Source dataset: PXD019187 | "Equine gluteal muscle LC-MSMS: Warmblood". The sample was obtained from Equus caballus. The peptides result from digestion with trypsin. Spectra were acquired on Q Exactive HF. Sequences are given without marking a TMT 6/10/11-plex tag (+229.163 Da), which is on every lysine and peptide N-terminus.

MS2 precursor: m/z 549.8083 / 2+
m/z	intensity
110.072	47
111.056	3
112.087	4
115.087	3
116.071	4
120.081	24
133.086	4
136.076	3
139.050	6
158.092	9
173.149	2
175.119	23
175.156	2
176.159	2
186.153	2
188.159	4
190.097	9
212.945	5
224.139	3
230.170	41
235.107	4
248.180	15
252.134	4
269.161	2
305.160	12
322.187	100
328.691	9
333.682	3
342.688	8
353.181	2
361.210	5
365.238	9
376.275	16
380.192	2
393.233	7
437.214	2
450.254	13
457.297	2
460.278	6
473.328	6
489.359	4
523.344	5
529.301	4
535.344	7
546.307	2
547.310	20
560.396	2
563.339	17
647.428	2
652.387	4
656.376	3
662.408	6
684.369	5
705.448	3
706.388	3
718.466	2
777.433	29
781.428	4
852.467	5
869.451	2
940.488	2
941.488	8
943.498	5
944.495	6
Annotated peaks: 175.119 = y1 +R | 322.187 = y2 +F | 437.214 = y3 +D | 706.388 = y6 +GIV | 393.233 = b1 +Y | 450.254 = b2 +G | 563.339 = b3 +I | 662.408 = b4 +V | 777.433 = b5 +D | 158.092 = y1-NH3 | 305.160 = y2-NH3 | 365.238 = a1 | 535.344 = a3 | 112.087 = immonium R-NH3 | 120.081 = immonium F | 136.076 = immonium Y | 230.170 = tag ion
Sequence: YGIVDFR (confidence 0.99)
Elemental formula: C49[13C]4H80N11[15N]O13; Monoisotopic mass: 1097.6072 Da; Mass error: -4.7 ppm; Intensity explained: 53%; Observed mass: 1097.602 Da
Likely also present: MVSHLAEEFK (3+, m/z 550.31): 376.275 = y1 | 460.278 = b2 | 523.344 = y2 | 547.310 = b3 | 652.387 = y3 | 684.369 = b4 | 781.428 = y4 | 852.467 = y5